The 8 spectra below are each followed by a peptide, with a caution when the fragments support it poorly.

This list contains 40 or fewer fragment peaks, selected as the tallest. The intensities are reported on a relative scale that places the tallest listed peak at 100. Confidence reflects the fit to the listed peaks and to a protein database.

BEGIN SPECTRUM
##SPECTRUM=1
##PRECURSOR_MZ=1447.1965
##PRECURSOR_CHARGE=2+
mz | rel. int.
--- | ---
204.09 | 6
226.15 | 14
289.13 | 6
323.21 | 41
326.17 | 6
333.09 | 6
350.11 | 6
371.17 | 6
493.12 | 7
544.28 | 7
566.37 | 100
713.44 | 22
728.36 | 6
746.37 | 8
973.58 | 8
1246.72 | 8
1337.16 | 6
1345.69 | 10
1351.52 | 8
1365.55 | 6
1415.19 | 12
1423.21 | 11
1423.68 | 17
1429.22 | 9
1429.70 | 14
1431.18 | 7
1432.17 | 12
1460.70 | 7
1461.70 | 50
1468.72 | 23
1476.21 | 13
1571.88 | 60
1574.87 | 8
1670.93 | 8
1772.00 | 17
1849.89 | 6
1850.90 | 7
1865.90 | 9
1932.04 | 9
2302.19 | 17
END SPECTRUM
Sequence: not identified
Measured neutral mass: 2892.378 Da

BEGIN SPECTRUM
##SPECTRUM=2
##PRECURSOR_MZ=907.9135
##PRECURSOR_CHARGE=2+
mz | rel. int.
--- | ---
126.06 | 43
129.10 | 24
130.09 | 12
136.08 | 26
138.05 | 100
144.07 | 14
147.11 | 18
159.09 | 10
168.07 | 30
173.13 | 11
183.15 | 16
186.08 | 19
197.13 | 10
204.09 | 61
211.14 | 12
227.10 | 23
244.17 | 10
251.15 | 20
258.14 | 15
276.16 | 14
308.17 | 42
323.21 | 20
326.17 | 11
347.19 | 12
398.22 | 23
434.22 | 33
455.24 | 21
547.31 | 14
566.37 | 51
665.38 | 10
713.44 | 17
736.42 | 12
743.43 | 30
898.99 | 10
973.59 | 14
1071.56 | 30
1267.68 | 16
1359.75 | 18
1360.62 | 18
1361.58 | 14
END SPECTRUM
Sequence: none found
Measured neutral mass: 1813.812 Da

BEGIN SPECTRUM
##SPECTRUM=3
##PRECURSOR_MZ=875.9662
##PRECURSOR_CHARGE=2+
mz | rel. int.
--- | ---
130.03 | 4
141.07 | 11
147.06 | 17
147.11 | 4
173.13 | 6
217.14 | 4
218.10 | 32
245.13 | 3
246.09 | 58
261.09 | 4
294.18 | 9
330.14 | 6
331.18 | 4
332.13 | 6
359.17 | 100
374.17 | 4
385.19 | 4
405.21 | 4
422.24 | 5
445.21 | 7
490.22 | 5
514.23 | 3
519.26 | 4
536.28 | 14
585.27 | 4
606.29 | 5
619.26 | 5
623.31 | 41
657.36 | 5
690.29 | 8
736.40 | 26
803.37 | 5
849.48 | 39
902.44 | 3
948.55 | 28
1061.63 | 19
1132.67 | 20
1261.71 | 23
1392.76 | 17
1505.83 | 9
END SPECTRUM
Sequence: not identified
Measured neutral mass: 1749.918 Da

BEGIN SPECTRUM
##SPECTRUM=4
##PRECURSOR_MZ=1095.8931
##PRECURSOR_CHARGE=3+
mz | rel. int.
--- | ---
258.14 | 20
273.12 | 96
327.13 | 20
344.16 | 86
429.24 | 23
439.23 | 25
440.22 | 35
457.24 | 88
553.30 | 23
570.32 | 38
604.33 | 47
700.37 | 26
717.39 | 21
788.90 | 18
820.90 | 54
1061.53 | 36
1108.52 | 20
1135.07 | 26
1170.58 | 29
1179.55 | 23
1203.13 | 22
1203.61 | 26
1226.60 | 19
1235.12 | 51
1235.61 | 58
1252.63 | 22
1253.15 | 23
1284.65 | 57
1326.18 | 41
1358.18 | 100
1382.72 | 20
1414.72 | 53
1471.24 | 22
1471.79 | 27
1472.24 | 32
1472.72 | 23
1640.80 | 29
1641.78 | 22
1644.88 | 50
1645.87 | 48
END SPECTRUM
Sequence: unassigned
Measured neutral mass: 3284.657 Da

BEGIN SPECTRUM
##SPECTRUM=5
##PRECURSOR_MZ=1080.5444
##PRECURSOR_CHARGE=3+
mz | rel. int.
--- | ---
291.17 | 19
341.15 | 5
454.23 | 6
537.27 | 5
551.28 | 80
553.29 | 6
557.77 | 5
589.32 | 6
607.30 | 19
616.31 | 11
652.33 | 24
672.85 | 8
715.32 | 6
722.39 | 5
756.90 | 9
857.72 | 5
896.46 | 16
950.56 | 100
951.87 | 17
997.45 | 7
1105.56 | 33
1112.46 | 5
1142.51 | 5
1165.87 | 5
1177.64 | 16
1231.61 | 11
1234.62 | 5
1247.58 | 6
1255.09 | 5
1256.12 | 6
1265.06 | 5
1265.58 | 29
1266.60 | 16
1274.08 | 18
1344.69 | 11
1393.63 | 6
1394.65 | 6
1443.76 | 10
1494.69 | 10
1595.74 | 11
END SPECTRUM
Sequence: unidentified
Measured neutral mass: 3238.611 Da

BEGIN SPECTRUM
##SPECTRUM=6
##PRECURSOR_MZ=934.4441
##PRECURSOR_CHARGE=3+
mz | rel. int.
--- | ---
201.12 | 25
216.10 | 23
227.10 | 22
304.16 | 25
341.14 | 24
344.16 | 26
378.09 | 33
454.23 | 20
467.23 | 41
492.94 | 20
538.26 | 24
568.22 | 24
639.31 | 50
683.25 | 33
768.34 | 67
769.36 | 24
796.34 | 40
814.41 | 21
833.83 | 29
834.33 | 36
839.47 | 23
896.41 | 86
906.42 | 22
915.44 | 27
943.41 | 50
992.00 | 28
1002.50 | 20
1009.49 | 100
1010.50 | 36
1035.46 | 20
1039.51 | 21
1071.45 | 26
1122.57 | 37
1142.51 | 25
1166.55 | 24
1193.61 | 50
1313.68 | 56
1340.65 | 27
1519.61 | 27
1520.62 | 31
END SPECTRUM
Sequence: TNQQTAGLEIM[Oxidation]EQM[Oxidation]ALLQETAYER with an M+1 precursor
Confidence: 0.99
Molecular formula: C116H190N32O44S2; Cleavages seen: 13 of 23; Measured neutral mass: 2800.310 Da (M+1 peak)
What each peak is: 216.10 (b2), 304.16 (y2), 344.16 (b3), 467.23 (y3), 538.26 (y4), 639.31 (y5), 768.34 (y6), 769.36 (y6 M+1), 814.41 (b8), 896.41 (y7), 1009.49 (y8), 1010.50 (y8 M+1), 1039.51 (b10-NH3), 1122.57 (y9), 1193.61 (y10), 1340.65 (y11)

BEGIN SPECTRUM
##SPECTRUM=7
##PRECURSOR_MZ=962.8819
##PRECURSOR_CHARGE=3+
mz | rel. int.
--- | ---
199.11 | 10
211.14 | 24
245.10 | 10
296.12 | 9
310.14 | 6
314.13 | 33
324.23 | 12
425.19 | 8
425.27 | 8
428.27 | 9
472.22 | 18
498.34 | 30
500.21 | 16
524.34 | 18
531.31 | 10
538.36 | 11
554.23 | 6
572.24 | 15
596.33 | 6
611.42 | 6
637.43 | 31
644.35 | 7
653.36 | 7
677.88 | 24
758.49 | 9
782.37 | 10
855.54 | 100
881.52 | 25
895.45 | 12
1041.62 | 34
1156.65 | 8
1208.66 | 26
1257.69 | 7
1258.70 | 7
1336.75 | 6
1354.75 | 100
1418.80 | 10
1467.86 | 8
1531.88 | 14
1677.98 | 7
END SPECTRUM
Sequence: VPTLLLPM[Oxidation]PTEPLLPTDWPFLPLIR with an M+1 precursor
Confidence: 0.99
Molecular formula: C140H221N29O34S; Cleavages seen: 13 of 24; Measured neutral mass: 2885.624 Da (M+1 peak)
What each peak is: 199.11 (int(PT)), 211.14 (int(LP)), 245.10 (int(PM[Oxidation])), 296.12 (int(PTD-H2O)), 314.13 (int(PTD)), 324.23 (int(LLP)), 425.27 (int(PTLL)), 428.27 (y7++), 498.34 (y4), 500.21 (int(PTDW)), 524.34 (b5), 538.36 (int(PTLLL)), 572.24 (int(PM[Oxidation]PTE)), 611.42 (y5), 637.43 (b6), 677.88 (y11++), 758.49 (y6), 855.54 (y7), 881.52 (b8), 1041.62 (y8), 1156.65 (y9), 1208.66 (b11), 1257.69 (y10), 1258.70 (y10 M+1), 1336.75 (y11-H2O), 1354.75 (y11), 1418.80 (b13), 1531.88 (b14), 1677.98 (y14)

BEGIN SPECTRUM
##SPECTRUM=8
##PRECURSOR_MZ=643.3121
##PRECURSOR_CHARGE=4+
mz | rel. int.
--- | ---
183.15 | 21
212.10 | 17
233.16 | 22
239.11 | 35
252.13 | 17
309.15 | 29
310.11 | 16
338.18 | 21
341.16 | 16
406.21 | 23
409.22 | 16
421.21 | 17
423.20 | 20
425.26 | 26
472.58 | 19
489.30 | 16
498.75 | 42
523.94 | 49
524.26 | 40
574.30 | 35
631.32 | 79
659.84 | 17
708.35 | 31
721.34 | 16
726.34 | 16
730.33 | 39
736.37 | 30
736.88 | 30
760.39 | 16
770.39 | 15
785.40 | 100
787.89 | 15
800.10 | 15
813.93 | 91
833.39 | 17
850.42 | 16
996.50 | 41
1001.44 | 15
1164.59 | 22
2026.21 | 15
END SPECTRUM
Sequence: no peptide assigned
Measured neutral mass: 2569.219 Da

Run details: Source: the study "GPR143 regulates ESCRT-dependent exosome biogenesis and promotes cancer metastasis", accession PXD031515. Source organism: Homo sapiens. The study asks how the atypical GPCR GPR143 controls ESCRT-dependent exosome biogenesis and exosome cargo in cancer cells. Proteins from either purified exosomes or GPR143-FLAG immunoprecipitates were separated by SDS gel, sliced and analysed by LC-MS/MS. The runs appear to compare GPR143-overexpressing samples (O) with vector controls (V), two samples each cut into nine gel slices. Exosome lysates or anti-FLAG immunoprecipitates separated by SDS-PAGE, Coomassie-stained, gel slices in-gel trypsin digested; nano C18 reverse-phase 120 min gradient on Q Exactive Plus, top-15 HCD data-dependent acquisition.